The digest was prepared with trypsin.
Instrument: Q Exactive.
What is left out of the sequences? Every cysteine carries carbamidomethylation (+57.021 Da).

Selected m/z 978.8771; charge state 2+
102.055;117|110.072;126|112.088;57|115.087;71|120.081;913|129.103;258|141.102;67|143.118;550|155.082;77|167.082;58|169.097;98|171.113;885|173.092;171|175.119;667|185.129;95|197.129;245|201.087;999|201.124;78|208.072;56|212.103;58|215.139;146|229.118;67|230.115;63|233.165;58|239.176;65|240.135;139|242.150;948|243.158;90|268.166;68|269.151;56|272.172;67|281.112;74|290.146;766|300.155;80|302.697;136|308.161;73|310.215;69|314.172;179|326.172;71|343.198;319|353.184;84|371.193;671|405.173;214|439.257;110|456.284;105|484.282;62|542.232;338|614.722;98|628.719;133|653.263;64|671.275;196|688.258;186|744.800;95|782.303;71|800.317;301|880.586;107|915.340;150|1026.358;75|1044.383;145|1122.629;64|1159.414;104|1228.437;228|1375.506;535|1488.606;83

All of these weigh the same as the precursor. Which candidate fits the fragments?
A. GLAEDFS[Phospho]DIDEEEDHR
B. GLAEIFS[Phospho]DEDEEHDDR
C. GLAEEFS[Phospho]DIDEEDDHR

B.

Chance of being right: 0.99
Interpreted peaks: 201.09 -> internal AE | 242.15 -> b_3 | 120.08 -> imm F | 171.11 -> b_2 | 290.15 -> y_2 | 371.19 -> b_4 | 175.12 -> y_1 | 143.12 -> a_2 | 1375.51 -> y_11-H3PO4 | 542.23 -> y_4 | 343.20 -> a_4 | 800.32 -> y_6 | 1228.44 -> y_10-H3PO4 | 405.17 -> y_3 | 671.28 -> y_5 | 688.26 -> y_11-H3PO4++ | 314.17 -> internal LAE | 173.09 -> internal AE-CO | 915.34 -> y_7 | 1044.38 -> y_8 | 110.07 -> imm H | 102.06 -> imm E | 456.28 -> a_5 | 1159.41 -> y_9 | 614.72 -> y_10-H3PO4++ | 744.80 -> y_12-H3PO4++ | 185.13 -> internal LA | 353.18 -> b_4-H2O | 782.30 -> y_6-H2O | 653.26 -> y_5-H2O | 484.28 -> b_5 | 112.09 -> imm R-NH3